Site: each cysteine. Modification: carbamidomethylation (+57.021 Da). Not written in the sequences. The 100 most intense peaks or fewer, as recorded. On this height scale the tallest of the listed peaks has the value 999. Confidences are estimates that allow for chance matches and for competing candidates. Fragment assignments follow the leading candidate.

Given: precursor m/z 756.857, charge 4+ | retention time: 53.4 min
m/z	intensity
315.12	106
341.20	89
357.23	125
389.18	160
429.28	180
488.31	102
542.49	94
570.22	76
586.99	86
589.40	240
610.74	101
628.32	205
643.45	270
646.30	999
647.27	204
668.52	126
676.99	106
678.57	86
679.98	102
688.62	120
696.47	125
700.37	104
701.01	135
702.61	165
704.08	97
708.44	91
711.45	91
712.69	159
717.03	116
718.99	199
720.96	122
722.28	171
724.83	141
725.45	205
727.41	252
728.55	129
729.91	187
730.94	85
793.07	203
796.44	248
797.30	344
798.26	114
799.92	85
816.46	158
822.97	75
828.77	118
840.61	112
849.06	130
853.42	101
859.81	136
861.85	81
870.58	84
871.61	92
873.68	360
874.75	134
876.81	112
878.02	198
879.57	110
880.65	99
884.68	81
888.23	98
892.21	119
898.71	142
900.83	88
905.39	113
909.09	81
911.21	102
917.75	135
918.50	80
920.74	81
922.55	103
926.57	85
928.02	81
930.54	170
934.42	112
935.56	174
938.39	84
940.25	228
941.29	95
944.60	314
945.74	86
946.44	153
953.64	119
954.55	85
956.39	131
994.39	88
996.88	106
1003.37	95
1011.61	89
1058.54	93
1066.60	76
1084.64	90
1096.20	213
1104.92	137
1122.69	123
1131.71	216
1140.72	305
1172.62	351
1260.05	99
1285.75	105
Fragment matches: y5 at 389.18; y6 +V at 488.31; y7 +T at 589.40; y8 +G at 646.30; y10 +AV at 816.46; y16++ at 696.47; y19++ +HND at 879.57; b11++ at 570.22; b18++ at 953.64; b19++ +S at 996.88; b21++ +DT at 1104.92; b22++ +A at 1140.72; y8 M+1 at 647.27
Interpretation: STSVSGEIYTLEHNDGSQSDTAVGTVGAGGK, 99%
Chemical formula: C124H198N36O52; Calculated mass: 3023.3956 Da; Protein match: Regulating synaptic membrane exocytosis protein 1 (Rims1, Q99NE5)

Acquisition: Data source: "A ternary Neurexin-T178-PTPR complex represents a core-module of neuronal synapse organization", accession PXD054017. Species listed for the study: Mus musculus and Rattus norvegicus. Experimental condition: material: brain membrane fraction; treatment: control IgG affinity purification; method: Orbitrap Elite, CID top10. Proteolytic enzyme: trypsin. The spectra were recorded with CID fragmentation. Fragments were measured at unit resolution, so match them within 0.5 m/z.